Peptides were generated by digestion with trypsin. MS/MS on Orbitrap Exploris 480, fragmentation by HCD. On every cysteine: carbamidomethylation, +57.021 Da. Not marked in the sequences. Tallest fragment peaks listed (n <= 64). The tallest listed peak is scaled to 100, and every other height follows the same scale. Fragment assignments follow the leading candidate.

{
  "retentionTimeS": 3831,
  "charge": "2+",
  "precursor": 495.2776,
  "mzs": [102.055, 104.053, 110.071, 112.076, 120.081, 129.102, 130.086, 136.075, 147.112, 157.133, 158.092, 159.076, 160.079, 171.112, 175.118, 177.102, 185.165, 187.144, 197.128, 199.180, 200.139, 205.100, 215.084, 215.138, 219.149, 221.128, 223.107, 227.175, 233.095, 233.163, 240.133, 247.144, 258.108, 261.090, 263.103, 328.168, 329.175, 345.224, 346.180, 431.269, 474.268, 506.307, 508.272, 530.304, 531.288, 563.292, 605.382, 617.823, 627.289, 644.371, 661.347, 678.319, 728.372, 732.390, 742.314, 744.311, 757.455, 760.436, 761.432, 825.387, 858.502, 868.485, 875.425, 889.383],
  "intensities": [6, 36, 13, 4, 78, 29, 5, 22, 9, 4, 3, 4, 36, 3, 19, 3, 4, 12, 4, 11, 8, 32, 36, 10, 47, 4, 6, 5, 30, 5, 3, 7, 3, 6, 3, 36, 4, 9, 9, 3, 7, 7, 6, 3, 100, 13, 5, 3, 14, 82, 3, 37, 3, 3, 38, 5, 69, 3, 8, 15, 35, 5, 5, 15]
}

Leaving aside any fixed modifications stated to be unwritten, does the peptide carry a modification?
The answer is no.

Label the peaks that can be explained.
175.12 = y1 +R | 345.22 = y3 +AV | 474.27 = y4 +E | 531.29 = y5 +G | 644.37 = y6 +L | 757.46 = y7 +L | 858.50 = y8 +T | 233.10 = b2 +MT | 346.18 = b3 +L | 158.09 = y1-NH3 | 215.08 = b2-H2O | 328.17 = b3-H2O | 205.10 = a2 | 171.11 = internal LG | 187.14 = internal TL-CO | 197.13 = internal TL-H2O | 199.18 = internal LL-CO | 215.14 = internal TL | 227.18 = internal LL | 258.11 = internal GEA | 102.06 = imm(E) | 104.05 = imm(M)

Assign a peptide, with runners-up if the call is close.
MTLLGEAVR
Confidence in the match: 99%
Runners-up: -